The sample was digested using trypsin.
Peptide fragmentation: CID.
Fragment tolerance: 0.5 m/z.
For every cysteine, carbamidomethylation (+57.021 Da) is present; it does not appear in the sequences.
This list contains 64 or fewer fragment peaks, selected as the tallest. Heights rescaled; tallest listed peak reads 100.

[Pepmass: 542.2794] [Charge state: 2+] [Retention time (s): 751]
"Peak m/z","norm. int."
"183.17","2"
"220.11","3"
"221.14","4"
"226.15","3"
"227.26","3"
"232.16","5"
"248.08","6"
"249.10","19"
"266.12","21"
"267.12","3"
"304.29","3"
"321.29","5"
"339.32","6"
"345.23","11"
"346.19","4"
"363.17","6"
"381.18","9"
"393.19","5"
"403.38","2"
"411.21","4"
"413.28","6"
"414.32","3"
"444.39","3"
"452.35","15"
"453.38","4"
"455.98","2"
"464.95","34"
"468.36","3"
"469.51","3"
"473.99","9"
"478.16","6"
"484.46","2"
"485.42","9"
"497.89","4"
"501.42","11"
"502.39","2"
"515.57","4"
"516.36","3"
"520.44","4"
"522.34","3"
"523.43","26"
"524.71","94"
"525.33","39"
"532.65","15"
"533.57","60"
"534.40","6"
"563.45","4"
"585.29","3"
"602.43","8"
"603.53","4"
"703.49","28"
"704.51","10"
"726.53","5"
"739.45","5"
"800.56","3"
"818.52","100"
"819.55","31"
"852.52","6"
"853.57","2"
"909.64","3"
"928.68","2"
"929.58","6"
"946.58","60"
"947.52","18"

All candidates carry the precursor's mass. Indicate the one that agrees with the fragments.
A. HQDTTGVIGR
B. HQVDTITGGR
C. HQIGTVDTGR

HQDTTGVIGR, listed as A.

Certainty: 0.99
Annotated peaks: 232.16 [y2] | 345.23 [y3] | 444.39 [y4] | 501.42 [y5] | 602.43 [y6] | 703.49 [y7] | 818.52 [y8] | 946.58 [y9] | 473.99 [y9(2+)] | 266.12 [b2] | 381.18 [b3] | 739.45 [b7] | 852.52 [b8] | 909.64 [b9] | 800.56 [y8-H2O] | 929.58 [y9-NH3] | 464.95 [y9-H2O(2+)] | 249.10 [b2-NH3] | 363.17 [b3-H2O] | 533.57 [parent-H2O(2+)] | 502.39 [y5+i] | 704.51 [y7+i] | 819.55 [y8+i] | 853.57 [b8+i] | 947.52 [y9+i]